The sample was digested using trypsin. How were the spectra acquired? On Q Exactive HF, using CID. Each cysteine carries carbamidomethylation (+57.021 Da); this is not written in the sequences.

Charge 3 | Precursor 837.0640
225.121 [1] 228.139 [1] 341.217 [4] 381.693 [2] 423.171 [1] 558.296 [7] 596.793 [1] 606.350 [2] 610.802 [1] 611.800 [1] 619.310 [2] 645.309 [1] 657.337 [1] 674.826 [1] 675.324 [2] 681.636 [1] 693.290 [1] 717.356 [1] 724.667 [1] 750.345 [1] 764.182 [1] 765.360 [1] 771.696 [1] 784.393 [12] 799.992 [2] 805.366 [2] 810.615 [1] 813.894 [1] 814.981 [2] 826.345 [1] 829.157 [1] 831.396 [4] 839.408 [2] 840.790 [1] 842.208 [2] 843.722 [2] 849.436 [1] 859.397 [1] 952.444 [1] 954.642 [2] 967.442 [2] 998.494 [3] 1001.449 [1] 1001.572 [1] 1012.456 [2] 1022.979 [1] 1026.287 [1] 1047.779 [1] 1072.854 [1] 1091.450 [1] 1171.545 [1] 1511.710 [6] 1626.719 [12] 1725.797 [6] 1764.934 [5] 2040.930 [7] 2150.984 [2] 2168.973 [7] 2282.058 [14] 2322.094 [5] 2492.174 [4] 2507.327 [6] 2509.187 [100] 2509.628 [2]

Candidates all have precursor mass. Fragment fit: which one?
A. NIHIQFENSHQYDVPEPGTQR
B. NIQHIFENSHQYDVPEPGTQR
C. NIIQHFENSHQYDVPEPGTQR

Answer: C

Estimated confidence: 99%
Labelled peaks:
| m/z | ion |
|---|---|
| 2509.187 | p |
| 2282.058 | y19 |
| 1626.719 | b13 |
| 784.393 | y7 |
| 2168.973 | y18 |
| 2040.930 | y17 |
| 558.296 | y5 |
| 1725.797 | b14 |
| 1511.710 | b12 |
| 831.396 | p-NH3 3+ |
| 341.217 | b3 |
| 998.494 | y9 |
| 805.366 | b13-NH3 2+ |
| 2150.984 | y18-H2O |
| 1012.456 | y17-NH3 2+ |
| 967.442 | b16-H2O 2+ |
| 610.802 | b10 2+ |
| 674.826 | b11 2+ |
| 228.139 | b2 |
| 645.309 | y11 2+ |
| 952.444 | y16 2+ |